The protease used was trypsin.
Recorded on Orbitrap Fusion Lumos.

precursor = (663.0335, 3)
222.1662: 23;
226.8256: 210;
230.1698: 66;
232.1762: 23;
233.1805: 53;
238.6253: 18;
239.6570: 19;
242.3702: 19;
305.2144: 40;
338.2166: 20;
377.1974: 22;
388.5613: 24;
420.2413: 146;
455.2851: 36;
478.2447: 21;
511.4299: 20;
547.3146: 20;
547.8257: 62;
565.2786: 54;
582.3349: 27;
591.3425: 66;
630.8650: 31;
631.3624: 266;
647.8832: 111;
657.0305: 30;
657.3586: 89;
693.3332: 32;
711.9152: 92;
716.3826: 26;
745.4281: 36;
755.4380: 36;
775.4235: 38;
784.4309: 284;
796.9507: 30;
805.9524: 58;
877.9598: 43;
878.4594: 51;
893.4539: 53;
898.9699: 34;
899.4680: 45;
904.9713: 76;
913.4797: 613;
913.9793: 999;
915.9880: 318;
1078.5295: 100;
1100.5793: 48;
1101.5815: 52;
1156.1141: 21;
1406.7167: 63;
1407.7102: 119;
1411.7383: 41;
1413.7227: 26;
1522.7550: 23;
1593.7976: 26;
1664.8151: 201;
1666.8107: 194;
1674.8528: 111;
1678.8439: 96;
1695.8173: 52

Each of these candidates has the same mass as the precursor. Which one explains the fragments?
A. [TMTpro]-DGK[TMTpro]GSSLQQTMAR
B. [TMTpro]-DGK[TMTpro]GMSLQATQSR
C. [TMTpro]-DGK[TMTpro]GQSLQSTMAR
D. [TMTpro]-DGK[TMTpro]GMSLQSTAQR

C, that is, [TMTpro]-DGK[TMTpro]GQSLQSTMAR.

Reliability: confident, 99%
Fragment assignments: 305.2144 intact tag, 377.1974 y3, 420.2413 b1, 455.2851 b3(2+), 478.2447 y4, 547.8257 b5(2+), 565.2786 y5, 582.3349 b6-H2O(2+), 591.3425 b6(2+), 647.8832 b7(2+), 657.0305 precursor-H2O(3+), 657.3586 precursor-NH3(3+), 693.3332 y6, 711.9152 b8(2+), 775.4235 y12-H2O(2+), 784.4309 y12(2+), 796.9507 b10-H2O(2+), 805.9524 b10(2+), 893.4539 y8, 1078.5295 y10